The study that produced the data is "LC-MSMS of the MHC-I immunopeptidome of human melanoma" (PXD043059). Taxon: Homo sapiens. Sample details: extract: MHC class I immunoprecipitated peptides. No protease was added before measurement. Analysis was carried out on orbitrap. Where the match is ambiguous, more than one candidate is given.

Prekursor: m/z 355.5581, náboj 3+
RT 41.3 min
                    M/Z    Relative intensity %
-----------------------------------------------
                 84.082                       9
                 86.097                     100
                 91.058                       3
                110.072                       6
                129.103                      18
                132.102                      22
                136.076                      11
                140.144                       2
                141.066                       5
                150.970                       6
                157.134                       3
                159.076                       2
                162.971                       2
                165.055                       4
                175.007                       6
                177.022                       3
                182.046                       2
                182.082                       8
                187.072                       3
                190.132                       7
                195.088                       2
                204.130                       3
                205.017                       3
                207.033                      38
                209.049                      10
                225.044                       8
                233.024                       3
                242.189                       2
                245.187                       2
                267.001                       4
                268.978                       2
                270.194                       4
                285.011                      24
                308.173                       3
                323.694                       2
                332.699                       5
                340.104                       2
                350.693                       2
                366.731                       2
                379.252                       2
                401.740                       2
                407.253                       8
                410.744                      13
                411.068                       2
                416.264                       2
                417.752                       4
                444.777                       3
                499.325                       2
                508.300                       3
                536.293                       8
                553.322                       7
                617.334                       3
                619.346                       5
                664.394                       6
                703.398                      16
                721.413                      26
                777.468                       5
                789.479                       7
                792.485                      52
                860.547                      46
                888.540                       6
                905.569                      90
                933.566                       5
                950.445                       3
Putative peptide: RLHEKGVLL
Confidence: 0.99
Close rivals: none in contention
Elemental formula: C48H85N15O12 | Precursor error: +2.1 ppm | Bond coverage: 7 of 8 | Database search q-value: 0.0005 | Protein: Ras GTPase-activating-like protein IQGAP1 (IQGAP1, P46940) | Protein's organism: Homo sapiens | Precursor neutral mass: 1063.652 Da
Peaks accounted for: y1 at 132.10, y2 at 245.19, b2 at 270.19, b3 at 407.25, b3^2+ at 204.13, b4 at 536.29, b5 at 664.39, b5^2+ at 332.70, b6 at 721.41, b7^2+ at 410.74, b8 at 933.57, y7-18 at 777.47, b5-18^2+ at 323.69, b6-18 at 703.40, b7-18^2+ at 401.74, a4 at 508.30, a8 at 905.57, immonium K-17 at 84.08, immonium L/I at 86.10, immonium H at 110.07